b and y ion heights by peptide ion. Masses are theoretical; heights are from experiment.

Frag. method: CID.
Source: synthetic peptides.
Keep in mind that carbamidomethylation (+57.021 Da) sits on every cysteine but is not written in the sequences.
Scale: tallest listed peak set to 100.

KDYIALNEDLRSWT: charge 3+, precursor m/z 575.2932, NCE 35
204.100 1 b(3)++
244.129 1 b(2)
275.143 1 y(4)++
296.160 1 b(5)++
306.145 1 y(2)
331.685 1 y(5)++
352.703 1 b(6)++
389.198 1 y(6)++
393.177 2 y(3)
407.193 1 b(3)
453.719 2 y(7)++
474.245 8 b(8)++
510.741 8 y(8)++
520.277 5 b(4)
531.759 5 b(9)++
549.278 6 y(4)
567.283 2 y(9)++
588.301 2 b(10)++
591.314 6 b(5)
602.801 2 y(10)++
659.344 1 y(11)++
662.362 5 y(5)
666.351 19 b(11)++
704.398 8 b(6)
709.867 14 b(12)++
777.389 7 y(6)
798.389 1 y(13)++
802.907 100 b(13)++
818.441 2 b(7)
906.432 2 y(7)
947.483 1 b(8)
1020.474 1 y(8)
1062.510 2 b(9)
1133.559 1 y(9)
1175.594 1 b(10)
1204.596 1 y(10)
1418.727 1 b(12)

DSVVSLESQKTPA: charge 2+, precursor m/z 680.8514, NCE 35
203.066 1 b(2)
288.155 2 y(3)
302.135 2 b(3)
316.174 1 y(6)++
401.203 2 b(4)
416.250 2 y(4)
437.237 1 y(8)++
488.235 1 b(5)
530.288 1 y(10)++
537.277 2 b(10)++
544.309 1 y(5)
579.822 2 y(11)++
587.801 10 b(11)++
601.319 2 b(6)
623.338 2 y(12)++
631.341 2 y(6)
636.328 4 b(12)++
730.362 2 b(7)
760.384 2 y(7)
817.394 1 b(8)
873.468 1 y(8)
945.452 3 b(9)
960.500 3 y(9)
1059.568 2 y(10)
1073.547 7 b(10)
1158.636 1 y(11)
1174.595 100 b(11)

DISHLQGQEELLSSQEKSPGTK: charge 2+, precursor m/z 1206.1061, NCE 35
402.235 42 y(4)
453.209 18 b(4)
489.267 33 y(5)
566.293 26 b(5)
581.309 2 y(11)++
617.362 18 y(6)
637.851 1 y(12)++
682.346 1 b(12)++
694.352 28 b(6)
702.372 1 y(13)++
746.404 11 y(7)
751.373 10 b(7)
769.378 3 b(14)++
833.408 2 b(15)++
859.434 3 y(16)++
874.463 9 y(8)
879.432 17 b(8)
897.929 2 b(16)++
961.495 27 y(9)
1008.474 22 b(9)
1048.527 100 y(10)
1048.535 100 y(19)++
1054.019 1 b(19)++
1137.517 30 b(10)
1161.611 32 y(11)
1250.601 34 b(11)
1274.695 21 y(12)
1363.685 46 b(12)
1403.738 17 y(13)
1450.717 10 b(13)
1532.780 14 y(14)
1537.749 3 b(14)
1660.839 4 y(15)
1665.808 6 b(15)
1717.860 22 y(16)
1794.850 10 b(16)
1845.919 7 y(17)
1922.945 11 b(17)
1959.003 8 y(18)

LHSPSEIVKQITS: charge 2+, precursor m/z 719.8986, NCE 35
207.098 1 y(2)
251.150 45 b(2)
320.182 23 y(3)
326.158 2 b(6)++
338.182 29 b(3)
338.205 29 y(6)++
432.235 1 b(8)++
435.235 1 b(4)
448.240 7 y(4)
459.269 1 y(8)++
496.282 3 b(9)++
522.267 3 b(5)
551.311 15 y(10)++
560.311 21 b(10)++
576.335 30 y(5)
594.827 9 y(11)++
616.854 71 b(11)++
651.310 13 b(6)
663.357 30 y(12)++
667.377 100 b(12)++
675.404 19 y(6)
764.394 23 b(7)
788.488 9 y(7)
863.462 71 b(8)
917.530 3 y(8)
991.557 21 b(9)
1004.562 4 y(9)
1101.615 91 y(10)
1119.616 7 b(10)
1188.647 80 y(11)
1232.700 10 b(11)
1325.706 1 y(12)
1333.747 1 b(12)

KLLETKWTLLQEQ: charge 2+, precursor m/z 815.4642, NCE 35
242.186 4 b(2)
276.119 6 y(2)
355.270 6 b(3)
357.231 2 b(6)++
404.178 12 y(3)
450.271 1 b(7)++
484.313 19 b(4)
517.262 16 y(4)
523.287 4 y(8)++
557.337 5 b(9)++
585.361 21 b(5)
613.879 8 b(10)++
630.346 16 y(5)
638.333 2 y(10)++
677.908 26 b(11)++
694.875 1 y(11)++
713.456 32 b(6)
731.393 17 y(6)
742.430 100 b(12)++
751.417 22 y(12)++
899.535 28 b(7)
917.473 20 y(7)
1000.583 33 b(8)
1045.568 15 y(8)
1113.667 50 b(9)
1146.615 23 y(9)
1226.751 65 b(10)
1275.658 11 y(10)
1354.809 35 b(11)
1388.742 17 y(11)
1483.852 11 b(12)
1501.826 7 y(12)

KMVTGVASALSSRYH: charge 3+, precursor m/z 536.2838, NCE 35
156.077 4 y(1)
160.074 1 y(2)++
180.109 1 b(3)++
238.124 1 y(3)++
259.144 1 b(5)++
260.143 2 b(2)
281.640 2 y(4)++
308.678 1 b(6)++
319.140 6 y(2)
325.156 10 y(5)++
344.197 1 b(7)++
359.211 4 b(3)
381.698 18 y(6)++
387.713 3 b(8)++
417.217 7 y(7)++
423.231 3 b(9)++
460.733 10 y(8)++
475.241 7 y(3)
479.773 4 b(10)++
496.251 8 y(9)++
517.280 4 b(5)
523.289 4 b(11)++
545.786 2 y(10)++
562.273 27 y(4)
566.805 1 b(12)++
574.296 8 y(11)++
616.349 10 b(6)
624.820 18 y(12)++
644.856 14 b(13)++
649.305 79 y(5)
674.354 43 y(13)++
687.386 9 b(7)
726.387 55 b(14)++
739.875 100 y(14)++
762.389 29 y(6)
774.418 7 b(8)
833.426 7 y(7)
845.455 27 b(9)
920.458 7 y(8)
958.539 4 b(10)
991.496 6 y(9)
1045.571 1 b(11)
1090.564 1 y(10)
1132.603 1 b(12)
1147.585 1 y(11)
1248.633 1 y(12)
1288.704 1 b(13)
1347.702 1 y(13)

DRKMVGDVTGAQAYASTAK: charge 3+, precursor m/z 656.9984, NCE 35
218.150 2 y(2)
239.137 1 y(5)++
266.139 1 b(4)++
272.135 8 b(2)
315.673 2 b(5)++
319.198 5 y(3)
320.669 2 y(6)++
344.184 5 b(6)++
356.187 2 y(7)++
400.230 3 b(3)
401.697 25 b(7)++
406.230 20 y(4)
420.217 7 y(8)++
451.232 26 b(8)++
455.735 5 y(9)++
477.267 27 y(5)
484.246 5 y(10)++
501.755 36 b(9)++
530.266 19 b(10)++
531.271 7 b(4)
534.770 29 y(11)++
565.785 33 b(11)++
584.304 8 y(12)++
629.814 35 b(12)++
630.339 42 b(5)
640.330 74 y(6)
665.333 9 b(13)++
670.328 2 y(14)++
687.361 8 b(6)
711.367 100 y(7)
719.862 2 y(15)++
746.864 22 b(14)++
782.383 22 b(15)++
785.383 7 y(16)++
802.388 25 b(7)
825.899 9 b(16)++
839.426 77 y(8)
849.430 4 y(17)++
876.423 8 b(17)++
901.456 28 b(8)
910.463 31 y(9)
911.941 34 b(18)++
927.481 1 y(18)++
967.484 84 y(10)
1002.504 9 b(9)
1059.525 7 b(10)
1068.532 42 y(11)
1130.562 11 b(11)
1167.600 13 y(12)
1258.621 1 b(12)
1282.627 1 y(13)
1329.658 1 b(13)
1339.649 1 y(14)

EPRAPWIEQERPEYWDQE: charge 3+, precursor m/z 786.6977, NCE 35
227.103 1 b(2)
276.119 4 y(2)
276.150 4 b(5)++
369.190 1 b(6)++
383.204 1 b(3)
391.146 13 y(3)
454.241 1 b(4)
490.253 2 b(8)++
551.294 1 b(5)
554.283 2 b(9)++
561.746 4 y(8)++
577.225 25 y(4)
618.804 4 b(10)++
626.267 1 y(9)++
690.297 2 y(10)++
696.855 30 b(11)++
740.289 14 y(5)
745.381 4 b(12)++
754.818 2 y(11)++
809.902 26 b(13)++
850.457 3 b(7)
869.331 1 y(6)
891.434 66 b(14)++
904.400 1 y(13)++
952.926 1 y(14)++
966.384 27 y(7)
979.500 3 b(8)
984.474 77 b(15)++
988.445 1 y(15)++
1041.987 100 b(16)++
1066.495 1 y(16)++
1106.016 84 b(17)++
1115.022 1 y(17)++
1122.485 5 y(8)
1236.601 1 b(10)
1251.528 1 y(9)
1379.586 1 y(10)
1508.629 1 y(11)
1621.713 1 y(12)

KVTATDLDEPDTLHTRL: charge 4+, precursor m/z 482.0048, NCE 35
165.113 1 b(3)++
176.108 1 y(4)+++
195.129 1 y(3)++
213.803 1 y(5)+++
228.171 2 b(2)
251.155 1 b(5)++
263.658 1 y(4)++
288.203 1 y(2)
308.669 4 b(6)++
318.179 7 y(8)+++
320.200 1 y(5)++
329.218 3 b(3)
365.211 19 b(7)++
370.724 5 y(6)++
389.251 4 y(3)
399.535 14 y(10)+++
400.255 5 b(4)
422.724 16 b(8)++
428.238 5 y(7)++
437.230 18 y(11)+++
476.764 20 y(8)++
487.245 1 b(9)++
501.303 6 b(5)
509.255 1 y(13)+++
512.923 1 b(14)+++
526.310 3 y(4)
541.285 27 y(9)++
566.616 1 y(15)+++
593.285 1 b(11)++
598.799 100 y(10)++
599.639 37 y(16)+++
616.330 30 b(6)
639.394 3 y(5)
643.809 1 b(12)++
655.341 9 y(11)++
700.351 1 b(13)++
712.854 2 y(12)++
729.414 5 b(7)
740.441 4 y(6)
763.378 1 y(13)++
819.404 1 b(15)++
844.441 2 b(8)
849.421 1 y(15)++
855.468 1 y(7)
973.484 1 b(9)
1185.563 1 b(11)

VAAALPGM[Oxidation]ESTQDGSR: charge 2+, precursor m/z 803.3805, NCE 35
242.150 1 b(3)
262.151 1 y(2)
313.187 4 b(4)
319.172 2 y(3)
426.271 17 b(5)
434.199 2 y(4)
440.194 1 y(8)++
513.711 1 y(9)++
523.324 1 b(6)
542.222 1 y(10)++
562.258 1 y(5)
580.345 1 b(7)
590.749 28 y(11)++
647.291 13 y(12)++
663.306 2 y(6)
682.809 3 y(13)++
718.328 5 y(14)++
727.381 1 b(8)
750.338 3 y(7)
753.846 1 y(15)++
856.423 2 b(9)
879.380 3 y(8)
943.455 1 b(10)
1026.416 1 y(9)
1044.503 1 b(11)
1083.437 3 y(10)
1172.562 1 b(12)
1180.490 100 y(11)
1287.589 1 b(13)
1293.574 5 y(12)
1344.610 1 b(14)
1364.611 1 y(13)
1431.642 1 b(15)
1435.648 1 y(14)
1506.685 1 y(15)

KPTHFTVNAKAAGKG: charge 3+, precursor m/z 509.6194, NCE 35
164.105 1 b(3)++
202.119 1 y(5)++
204.134 2 y(2)
226.155 14 b(2)
261.156 4 y(3)
266.166 5 y(6)++
301.685 5 y(7)++
306.169 1 b(5)++
327.203 2 b(3)
332.193 10 y(4)
356.692 11 b(6)++
358.706 13 y(8)++
403.230 32 y(5)
406.227 20 b(7)++
408.240 12 y(9)++
458.764 25 y(10)++
463.248 45 b(8)++
464.262 36 b(4)
498.767 39 b(9)++
531.325 12 y(6)
532.298 14 y(11)++
562.814 13 b(10)++
598.333 7 b(11)++
600.828 18 y(12)++
602.362 14 y(7)
611.330 7 b(5)
633.851 5 b(12)++
651.352 47 y(13)++
662.362 30 b(13)++
699.878 100 y(14)++
712.378 3 b(6)
716.405 23 y(8)
726.410 4 b(14)++
811.446 7 b(7)
815.473 10 y(9)
916.521 5 y(10)
925.489 1 b(8)
996.526 5 b(9)
1063.589 6 y(11)
1195.658 1 b(11)
1200.648 1 y(12)